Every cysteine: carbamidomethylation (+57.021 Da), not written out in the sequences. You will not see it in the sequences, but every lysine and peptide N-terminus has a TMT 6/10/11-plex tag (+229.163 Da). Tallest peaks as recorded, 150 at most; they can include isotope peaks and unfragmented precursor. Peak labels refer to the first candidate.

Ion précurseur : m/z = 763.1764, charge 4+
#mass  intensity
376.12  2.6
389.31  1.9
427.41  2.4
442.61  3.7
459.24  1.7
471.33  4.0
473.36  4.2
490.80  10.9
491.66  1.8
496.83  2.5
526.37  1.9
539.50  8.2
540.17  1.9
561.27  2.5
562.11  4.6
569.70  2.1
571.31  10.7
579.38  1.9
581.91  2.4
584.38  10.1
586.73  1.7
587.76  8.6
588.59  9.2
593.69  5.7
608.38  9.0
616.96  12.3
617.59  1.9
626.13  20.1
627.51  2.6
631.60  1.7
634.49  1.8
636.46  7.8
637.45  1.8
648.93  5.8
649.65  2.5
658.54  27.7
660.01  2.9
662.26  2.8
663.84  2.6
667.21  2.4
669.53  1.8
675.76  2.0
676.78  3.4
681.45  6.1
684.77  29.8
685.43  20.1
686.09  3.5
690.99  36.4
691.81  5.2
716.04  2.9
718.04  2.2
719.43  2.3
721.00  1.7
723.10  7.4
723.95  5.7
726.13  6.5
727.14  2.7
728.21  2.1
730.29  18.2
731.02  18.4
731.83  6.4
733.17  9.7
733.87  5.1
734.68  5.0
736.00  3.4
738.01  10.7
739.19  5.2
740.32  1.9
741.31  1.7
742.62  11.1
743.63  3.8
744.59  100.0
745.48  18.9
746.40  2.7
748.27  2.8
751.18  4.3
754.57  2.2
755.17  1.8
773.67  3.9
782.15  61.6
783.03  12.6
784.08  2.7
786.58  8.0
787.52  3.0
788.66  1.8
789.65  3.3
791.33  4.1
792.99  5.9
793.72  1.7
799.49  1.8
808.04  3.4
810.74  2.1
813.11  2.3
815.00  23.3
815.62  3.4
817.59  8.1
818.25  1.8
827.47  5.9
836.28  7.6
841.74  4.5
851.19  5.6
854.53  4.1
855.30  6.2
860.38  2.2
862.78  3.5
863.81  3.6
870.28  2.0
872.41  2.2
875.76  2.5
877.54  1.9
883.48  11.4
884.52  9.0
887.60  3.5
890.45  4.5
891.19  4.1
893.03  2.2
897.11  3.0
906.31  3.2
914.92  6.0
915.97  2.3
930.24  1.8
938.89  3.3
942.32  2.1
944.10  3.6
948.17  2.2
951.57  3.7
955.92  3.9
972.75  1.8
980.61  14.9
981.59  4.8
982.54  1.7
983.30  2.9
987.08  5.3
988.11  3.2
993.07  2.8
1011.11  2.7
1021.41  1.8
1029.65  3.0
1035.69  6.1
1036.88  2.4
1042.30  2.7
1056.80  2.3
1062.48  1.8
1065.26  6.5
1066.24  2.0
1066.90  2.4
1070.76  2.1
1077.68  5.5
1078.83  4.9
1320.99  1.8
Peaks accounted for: y5 786.58; y6 883.48; y7 980.61; y8 1077.68; y8^2 539.50; y13^2 782.15; y21^3 815.00; b4 608.38; b12^2 744.59; b16^3 626.13; b17^3 658.54; b18^3 690.99; y7^2 or b12-18^3 490.80; y9^2 or b15-18^3 587.76; y5 isotope 787.52; y7 isotope 981.59
Best hit: GALHPGCFAPLHPPPPPPPPPAELK (confidence 0.99)
Mods: only the fixed ones; Elemental formula: C139[13C]8H223N33[15N]2O33S; Calculated mass: 3048.6777 Da; Precursor mass error: -0.4 ppm; Bond coverage: 7 of 24; From protein: CCAAT/enhancer-binding protein beta (CEBPB, P17676); Observed mass: 3048.676 Da

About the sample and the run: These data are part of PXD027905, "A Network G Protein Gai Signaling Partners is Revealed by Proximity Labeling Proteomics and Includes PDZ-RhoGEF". Sample from Homo sapiens. Cleavage enzyme: trypsin. Setup: Orbitrap Fusion, CID. Fragment masses are of low resolution, good to about 0.5 m/z.